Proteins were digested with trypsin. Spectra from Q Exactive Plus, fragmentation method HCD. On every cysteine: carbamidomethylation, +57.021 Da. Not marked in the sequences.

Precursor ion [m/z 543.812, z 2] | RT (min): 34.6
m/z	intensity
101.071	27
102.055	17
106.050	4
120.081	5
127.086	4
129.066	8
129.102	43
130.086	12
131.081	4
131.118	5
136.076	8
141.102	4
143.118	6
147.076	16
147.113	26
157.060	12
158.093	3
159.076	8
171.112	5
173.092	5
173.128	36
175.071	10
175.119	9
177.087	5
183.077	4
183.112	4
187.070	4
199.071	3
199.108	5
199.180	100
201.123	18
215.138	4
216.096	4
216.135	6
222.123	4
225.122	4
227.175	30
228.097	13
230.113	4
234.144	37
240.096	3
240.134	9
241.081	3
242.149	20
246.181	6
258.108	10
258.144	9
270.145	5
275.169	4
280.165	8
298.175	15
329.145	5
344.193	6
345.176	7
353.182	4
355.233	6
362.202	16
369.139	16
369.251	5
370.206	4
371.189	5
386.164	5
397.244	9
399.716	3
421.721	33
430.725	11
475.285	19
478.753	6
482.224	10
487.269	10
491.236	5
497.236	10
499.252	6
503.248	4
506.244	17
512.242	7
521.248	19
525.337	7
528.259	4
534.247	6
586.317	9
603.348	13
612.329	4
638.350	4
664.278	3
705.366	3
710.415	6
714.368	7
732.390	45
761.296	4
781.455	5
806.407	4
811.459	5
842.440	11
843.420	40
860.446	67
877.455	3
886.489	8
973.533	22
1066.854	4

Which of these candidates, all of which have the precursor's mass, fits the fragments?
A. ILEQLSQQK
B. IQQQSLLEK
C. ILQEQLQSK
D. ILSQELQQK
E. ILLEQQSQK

C fits best.

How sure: 0.99
Interpreted peaks:
Q immonium	101.07
E immonium	102.06
y1-18	129.10
y1-17	130.09
y1	147.11
a2	199.18
int QS	216.10
y2-18	216.14
b2	227.18
int QE-28	230.11
y2	234.14
int QE-18	240.10
int LQ	242.15
int QE	258.11
y3-18	344.19
y3-17	345.18
int LQE-18	353.18
b3	355.23
y3	362.20
int QLQ	370.21
int LQE	371.19
int QEQ	386.16
y7-18(2+)	421.72
y7(2+)	430.73
y4	475.29
y8-17(2+)	478.75
y8(2+)	487.27
int LQEQ	499.25
y5-17	586.32
y5	603.35
b5	612.33
y6	732.39
y7-18	842.44
y7-17	843.42
y7	860.45
y8	973.53